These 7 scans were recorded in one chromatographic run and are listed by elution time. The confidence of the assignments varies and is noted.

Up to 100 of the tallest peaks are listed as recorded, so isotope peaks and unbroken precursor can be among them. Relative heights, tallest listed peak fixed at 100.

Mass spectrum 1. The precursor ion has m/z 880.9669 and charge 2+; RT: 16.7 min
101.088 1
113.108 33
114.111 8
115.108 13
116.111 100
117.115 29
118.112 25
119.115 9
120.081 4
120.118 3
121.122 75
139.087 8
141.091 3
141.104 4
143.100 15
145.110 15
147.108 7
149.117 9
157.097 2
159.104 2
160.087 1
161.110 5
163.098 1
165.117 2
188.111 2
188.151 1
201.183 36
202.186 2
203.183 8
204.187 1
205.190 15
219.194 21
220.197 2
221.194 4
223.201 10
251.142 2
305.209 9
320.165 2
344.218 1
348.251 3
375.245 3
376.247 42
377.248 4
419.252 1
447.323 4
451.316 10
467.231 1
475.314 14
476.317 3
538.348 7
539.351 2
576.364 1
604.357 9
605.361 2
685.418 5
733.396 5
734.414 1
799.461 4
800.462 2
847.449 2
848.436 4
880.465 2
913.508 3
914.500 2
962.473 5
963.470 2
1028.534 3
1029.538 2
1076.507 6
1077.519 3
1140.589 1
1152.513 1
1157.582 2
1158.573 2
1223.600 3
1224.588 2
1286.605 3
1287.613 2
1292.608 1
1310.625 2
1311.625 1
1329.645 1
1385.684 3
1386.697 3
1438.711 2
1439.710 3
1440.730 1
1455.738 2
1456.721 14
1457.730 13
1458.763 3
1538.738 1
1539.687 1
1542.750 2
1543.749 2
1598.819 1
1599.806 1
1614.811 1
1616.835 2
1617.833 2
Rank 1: (+304.21)-FTM(+15.99)FN(+0.98)GGFSK(+304.21)
Confidence: 0.40
Runners-up: (+304.21)-FTM(+15.99)FNGGFSK(+304.21) at M+1 (confidence 0.15)
Deamidation and a 13C precursor both add about 1 Da.
Precursor neutral mass: 1759.919 Da
Annotation, assuming the first: 113.108 tag reporter, 114.111 tag reporter, 115.108 tag reporter, 116.111 tag reporter, 117.115 tag reporter, 118.112 tag reporter, 119.115 tag reporter, 120.118 tag reporter, 121.122 tag reporter, 451.316 y1, 538.348 y2, 539.351 y2 M+1, 685.418 y3, 799.461 y5, 800.462 y5 M+1, 847.449 b4, 914.500 y6, 962.473 b5, 963.470 b5 M+1, 1076.507 b7, 1077.519 b7 M+1, 1223.600 b8, 1292.608 b9-H2O, 1310.625 b9, 1311.625 b9 M+1

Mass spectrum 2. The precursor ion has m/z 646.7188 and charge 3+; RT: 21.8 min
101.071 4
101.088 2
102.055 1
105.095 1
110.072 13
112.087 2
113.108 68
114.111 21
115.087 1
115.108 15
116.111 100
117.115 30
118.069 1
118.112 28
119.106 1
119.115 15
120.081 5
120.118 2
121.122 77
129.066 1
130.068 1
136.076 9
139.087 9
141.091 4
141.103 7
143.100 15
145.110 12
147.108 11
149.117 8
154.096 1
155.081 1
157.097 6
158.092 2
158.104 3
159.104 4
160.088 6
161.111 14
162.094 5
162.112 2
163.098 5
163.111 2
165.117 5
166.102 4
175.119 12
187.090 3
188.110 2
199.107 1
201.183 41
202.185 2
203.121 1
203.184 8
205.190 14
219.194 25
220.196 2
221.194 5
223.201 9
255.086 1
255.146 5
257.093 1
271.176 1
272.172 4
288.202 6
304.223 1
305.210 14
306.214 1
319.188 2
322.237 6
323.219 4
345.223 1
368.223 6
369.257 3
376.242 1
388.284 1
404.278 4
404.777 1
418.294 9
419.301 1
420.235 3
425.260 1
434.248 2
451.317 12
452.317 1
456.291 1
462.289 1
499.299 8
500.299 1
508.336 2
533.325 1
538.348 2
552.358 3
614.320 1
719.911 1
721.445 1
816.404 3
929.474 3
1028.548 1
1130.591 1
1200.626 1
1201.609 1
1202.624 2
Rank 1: (+304.21)-K(+304.21)ATVLAMDQVPR at M+1
Confidence: 0.90
Runners-up: nothing close
Calculated mass: 1936.1389 Da
Explained intensity: 54%
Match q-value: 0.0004
Taxon: Acanthochromis polyacanthus
Precursor neutral mass: 1937.135 Da (M+1 peak)
Annotation: 101.071 Q immonium, 112.087 R-NH3 immonium, 113.108 tag reporter, 114.111 tag reporter, 115.108 tag reporter, 116.111 tag reporter, 117.115 tag reporter, 118.112 tag reporter, 119.106 tag reporter, 119.115 tag reporter, 120.118 tag reporter, 121.122 tag reporter, 158.092 y1-NH3, 175.119 y1, 255.146 y2-NH3, 272.172 y2, 305.210 intact tag, 306.214 intact tag M+1, 369.257 b1^2, 499.299 y4, 500.299 y4 M+1, 614.320 y5, 816.404 y7, 929.474 y8, 1028.548 y9, 1200.626 y11

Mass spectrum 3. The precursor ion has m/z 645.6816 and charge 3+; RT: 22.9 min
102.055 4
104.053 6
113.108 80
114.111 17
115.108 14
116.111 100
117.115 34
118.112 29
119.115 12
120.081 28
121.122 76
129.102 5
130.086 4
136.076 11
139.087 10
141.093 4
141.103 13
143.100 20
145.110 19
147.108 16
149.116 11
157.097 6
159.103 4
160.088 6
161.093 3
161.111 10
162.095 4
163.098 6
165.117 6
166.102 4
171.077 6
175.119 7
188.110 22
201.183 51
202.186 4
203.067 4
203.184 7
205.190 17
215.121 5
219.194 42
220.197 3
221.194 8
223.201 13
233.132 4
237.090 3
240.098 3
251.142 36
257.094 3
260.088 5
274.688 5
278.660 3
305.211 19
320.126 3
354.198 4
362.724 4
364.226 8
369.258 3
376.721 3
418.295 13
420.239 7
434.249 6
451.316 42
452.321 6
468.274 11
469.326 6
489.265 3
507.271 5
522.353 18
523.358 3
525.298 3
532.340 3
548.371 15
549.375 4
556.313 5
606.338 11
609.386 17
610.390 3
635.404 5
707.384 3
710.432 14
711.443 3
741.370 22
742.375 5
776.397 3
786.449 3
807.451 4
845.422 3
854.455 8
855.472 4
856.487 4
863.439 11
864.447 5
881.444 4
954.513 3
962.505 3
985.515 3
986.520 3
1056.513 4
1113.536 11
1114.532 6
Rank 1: (+304.21)-DSVTSSVFGDSPK(+304.21) at M+1
Confidence: 0.99
Runners-up: nothing close
Calculated mass: 1933.0254 Da
Explained intensity: 44%
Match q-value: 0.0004
Precursor neutral mass: 1934.023 Da (M+1 peak)
Annotation: 113.108 tag reporter, 114.111 tag reporter, 115.108 tag reporter, 116.111 tag reporter, 117.115 tag reporter, 118.112 tag reporter, 119.115 tag reporter, 121.122 tag reporter, 274.688 y2^2, 305.211 intact tag, 420.239 b1, 451.316 y1, 452.321 y1 M+1, 489.265 b2-H2O, 507.271 b2, 548.371 y2, 549.375 y2 M+1, 606.338 b3, 635.404 y3, 707.384 b4, 776.397 b5-H2O, 807.451 y5, 863.439 b6-H2O, 864.447 b6-H2O M+1, 881.444 b6, 954.513 y6, 962.505 b7-H2O

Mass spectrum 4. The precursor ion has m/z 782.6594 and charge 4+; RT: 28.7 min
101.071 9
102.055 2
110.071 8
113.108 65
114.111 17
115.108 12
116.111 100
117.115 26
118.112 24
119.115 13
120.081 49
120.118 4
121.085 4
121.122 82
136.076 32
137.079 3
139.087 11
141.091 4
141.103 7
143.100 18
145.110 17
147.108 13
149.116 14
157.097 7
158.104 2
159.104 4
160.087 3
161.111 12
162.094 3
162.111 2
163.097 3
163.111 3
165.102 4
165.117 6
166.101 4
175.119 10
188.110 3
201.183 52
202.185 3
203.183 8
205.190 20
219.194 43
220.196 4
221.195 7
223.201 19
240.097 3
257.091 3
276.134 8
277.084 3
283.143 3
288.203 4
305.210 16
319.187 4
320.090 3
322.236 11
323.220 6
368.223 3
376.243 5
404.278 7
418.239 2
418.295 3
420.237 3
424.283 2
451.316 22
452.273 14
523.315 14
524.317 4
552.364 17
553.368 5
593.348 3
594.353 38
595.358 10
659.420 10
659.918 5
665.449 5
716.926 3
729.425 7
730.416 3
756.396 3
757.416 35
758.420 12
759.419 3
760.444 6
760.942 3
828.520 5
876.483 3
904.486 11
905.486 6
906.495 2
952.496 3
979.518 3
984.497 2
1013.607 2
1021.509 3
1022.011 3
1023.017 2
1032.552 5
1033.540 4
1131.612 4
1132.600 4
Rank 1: (+304.21)-FAAYFQQGDM(+15.99)ESN(+0.98)GK(+304.21)YITK(+304.21)
Confidence: 0.98
Runners-up: nothing close
Calculated mass: 3126.6100 Da
Error: -0.5 ppm
Explained intensity: 58%
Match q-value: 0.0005
Precursor neutral mass: 3126.608 Da
Annotation: 101.071 Q immonium, 102.055 E immonium, 113.108 tag reporter, 114.111 tag reporter, 115.108 tag reporter, 116.111 tag reporter, 117.115 tag reporter, 118.112 tag reporter, 119.115 tag reporter, 120.118 tag reporter, 121.122 tag reporter, 136.076 Y immonium, 137.079 Y immonium M+1, 305.210 intact tag, 320.090 internal-GDM(+15.99), 424.283 a1, 451.316 y1, 452.273 b1, 523.315 b2, 524.317 b2 M+1, 552.364 y2, 553.368 y2 M+1, 594.353 b3, 595.358 b3 M+1, 659.420 y6^2, 659.918 y6^2 M+1, 665.449 y3, 716.926 y7^2, 729.425 a4, 757.416 b4, 758.420 b4 M+1, 759.419 b4 M+2, 760.444 y8^2, 760.942 y8^2 M+1, 828.520 y4, 904.486 b5, 905.486 b5 M+1, 906.495 b5 M+2, 984.497 y12^2, 1032.552 b6

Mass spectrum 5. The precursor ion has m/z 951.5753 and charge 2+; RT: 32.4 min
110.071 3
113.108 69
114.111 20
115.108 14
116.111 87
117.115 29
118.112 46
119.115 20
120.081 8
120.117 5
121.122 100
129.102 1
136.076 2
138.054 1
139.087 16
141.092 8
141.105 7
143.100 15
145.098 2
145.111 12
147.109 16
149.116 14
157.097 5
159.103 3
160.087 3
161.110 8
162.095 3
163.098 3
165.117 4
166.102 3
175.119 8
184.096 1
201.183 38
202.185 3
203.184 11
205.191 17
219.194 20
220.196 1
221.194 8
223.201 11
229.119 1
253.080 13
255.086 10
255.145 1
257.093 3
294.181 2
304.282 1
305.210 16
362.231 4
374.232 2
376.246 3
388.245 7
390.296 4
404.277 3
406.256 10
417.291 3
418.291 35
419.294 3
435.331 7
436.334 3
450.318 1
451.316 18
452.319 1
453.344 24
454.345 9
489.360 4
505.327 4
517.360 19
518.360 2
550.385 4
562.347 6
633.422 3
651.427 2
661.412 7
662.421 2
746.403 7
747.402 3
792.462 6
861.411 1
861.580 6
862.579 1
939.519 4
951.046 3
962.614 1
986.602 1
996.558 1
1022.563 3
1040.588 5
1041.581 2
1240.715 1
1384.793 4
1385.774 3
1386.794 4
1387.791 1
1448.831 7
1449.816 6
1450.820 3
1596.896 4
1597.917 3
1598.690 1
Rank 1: (+304.21)-TVGVMFTPLTVK(+304.21) at M+1
Confidence: 0.90
Runners-up: nothing close
Calculated mass: 1900.1317 Da
Explained intensity: 51%
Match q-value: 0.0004
Taxon: Acanthochromis polyacanthus
Precursor neutral mass: 1901.136 Da (M+1 peak)
Annotation: 113.108 tag reporter, 114.111 tag reporter, 115.108 tag reporter, 116.111 tag reporter, 117.115 tag reporter, 118.112 tag reporter, 119.115 tag reporter, 120.117 tag reporter, 121.122 tag reporter, 305.210 intact tag, 406.256 b1, 451.316 y1, 452.319 y1 M+1, 505.327 b2, 550.385 y2, 562.347 b3, 633.422 y3-H2O, 651.427 y3, 661.412 b4, 662.421 b4 M+1, 792.462 b5, 861.580 y5, 862.579 y5 M+1, 939.519 b6, 962.614 y6, 1022.563 b7-H2O, 1040.588 b7, 1240.715 y8

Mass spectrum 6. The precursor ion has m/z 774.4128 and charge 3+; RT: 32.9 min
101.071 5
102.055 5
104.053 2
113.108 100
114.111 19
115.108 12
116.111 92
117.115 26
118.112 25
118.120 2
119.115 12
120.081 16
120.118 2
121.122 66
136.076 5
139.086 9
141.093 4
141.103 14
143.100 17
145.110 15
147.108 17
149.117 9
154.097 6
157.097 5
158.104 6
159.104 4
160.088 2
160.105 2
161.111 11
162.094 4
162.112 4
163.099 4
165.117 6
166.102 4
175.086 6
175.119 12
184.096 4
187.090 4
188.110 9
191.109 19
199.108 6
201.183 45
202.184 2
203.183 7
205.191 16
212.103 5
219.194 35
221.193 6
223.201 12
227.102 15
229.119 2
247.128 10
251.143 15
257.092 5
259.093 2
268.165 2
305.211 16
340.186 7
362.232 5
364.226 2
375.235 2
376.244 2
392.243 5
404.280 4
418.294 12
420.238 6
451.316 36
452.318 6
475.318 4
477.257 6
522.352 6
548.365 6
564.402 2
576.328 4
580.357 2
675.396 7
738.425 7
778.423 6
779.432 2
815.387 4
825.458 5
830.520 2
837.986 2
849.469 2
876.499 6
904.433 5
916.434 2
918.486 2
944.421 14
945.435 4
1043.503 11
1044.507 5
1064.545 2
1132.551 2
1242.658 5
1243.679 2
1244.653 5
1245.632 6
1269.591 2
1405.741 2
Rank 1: (+304.21)-SMYEEVPELLSGTEK(+304.21) at M+1
Confidence: 0.90
Runners-up: nothing close
Calculated mass: 2319.2129 Da
Explained intensity: 48%
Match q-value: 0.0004
Precursor neutral mass: 2320.217 Da (M+1 peak)
Annotation: 102.055 E immonium, 104.053 M immonium, 113.108 tag reporter, 114.111 tag reporter, 115.108 tag reporter, 116.111 tag reporter, 117.115 tag reporter, 118.112 tag reporter, 118.120 tag reporter, 119.115 tag reporter, 120.118 tag reporter, 121.122 tag reporter, 136.076 Y immonium, 305.211 intact tag, 392.243 b1, 451.316 y1, 452.318 y1 M+1, 580.357 y2, 738.425 y4, 815.387 b4, 825.458 y5, 916.434 a5, 944.421 b5, 1043.503 b6, 1044.507 b6 M+1, 1269.591 b8

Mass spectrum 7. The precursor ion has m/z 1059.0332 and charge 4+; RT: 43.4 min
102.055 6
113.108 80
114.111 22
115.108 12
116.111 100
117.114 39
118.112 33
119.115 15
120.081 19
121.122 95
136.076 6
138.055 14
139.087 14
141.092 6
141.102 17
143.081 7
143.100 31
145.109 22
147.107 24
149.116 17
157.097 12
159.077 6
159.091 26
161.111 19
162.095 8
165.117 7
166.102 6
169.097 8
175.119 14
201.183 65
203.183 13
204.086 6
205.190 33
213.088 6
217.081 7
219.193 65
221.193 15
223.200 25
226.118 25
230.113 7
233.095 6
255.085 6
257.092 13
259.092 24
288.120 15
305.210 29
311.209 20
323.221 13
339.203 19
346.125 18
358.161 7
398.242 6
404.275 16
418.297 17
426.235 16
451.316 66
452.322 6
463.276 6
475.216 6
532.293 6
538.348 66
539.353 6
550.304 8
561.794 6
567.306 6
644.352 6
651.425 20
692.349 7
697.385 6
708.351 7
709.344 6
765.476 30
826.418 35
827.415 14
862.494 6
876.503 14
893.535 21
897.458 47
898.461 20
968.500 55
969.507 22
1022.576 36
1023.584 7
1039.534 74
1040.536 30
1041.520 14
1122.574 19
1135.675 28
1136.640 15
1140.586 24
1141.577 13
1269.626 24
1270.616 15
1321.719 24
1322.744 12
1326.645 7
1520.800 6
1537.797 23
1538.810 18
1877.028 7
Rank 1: (+304.21)-GTSFEAAATEGGSAASEEVAAASPAGISEWLEQNLSK(+304.21) at M+1
Confidence: 0.99
Runners-up: nothing close
Calculated mass: 4231.1018 Da
Explained intensity: 68%
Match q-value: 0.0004
Taxon: Acanthochromis polyacanthus
Precursor neutral mass: 4232.104 Da (M+1 peak)
Annotation: 102.055 E immonium, 113.108 tag reporter, 114.111 tag reporter, 115.108 tag reporter, 116.111 tag reporter, 117.114 tag reporter, 118.112 tag reporter, 119.115 tag reporter, 121.122 tag reporter, 141.102 internal-PA-CO, 143.081 internal-AA, 159.077 internal-SA, 159.091 W immonium, 169.097 internal-PA, 217.081 internal-SE, 226.118 internal-PAG, 230.113 internal-SAA, 259.092 internal-EE, 288.120 internal-TEG, 305.210 intact tag, 339.203 internal-PAGI, 346.125 internal-SEE, 358.161 internal-EEV, 426.235 internal-PAGIS, 451.316 y1, 452.322 y1 M+1, 463.276 b2, 532.293 b3-H2O, 538.348 y2, 539.353 y2 M+1, 550.304 b3, 651.425 y3, 697.385 b4, 765.476 y4, 826.418 b5, 827.415 b5 M+1, 876.503 y5-NH3, 893.535 y5, 897.458 b6, 898.461 b6 M+1, 968.500 b7, 969.507 b7 M+1, 1022.576 y6, 1023.584 y6 M+1, 1039.534 b8, 1040.536 b8 M+1, 1122.574 b9-H2O, 1135.675 y7, 1140.586 b9, 1269.626 b10, 1321.719 y8, 1326.645 b11, 1520.800 y10-NH3, 1537.797 y10, 1538.810 y10 M+1

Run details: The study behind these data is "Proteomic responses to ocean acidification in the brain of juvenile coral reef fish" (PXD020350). Species: Acanthochromis polyacanthus. Experimental condition: material: whole brain; time: juvenile, 5 weeks old; extract: protein, tryptic peptides, SCX fractionated; mixed channels: control and elevated CO2 (short-term, long-term, inter-generational) for sensitive and tolerant parental phenotypes. The peptides result from digestion with trypsin. What were the spectra measured on? Q Exactive HF.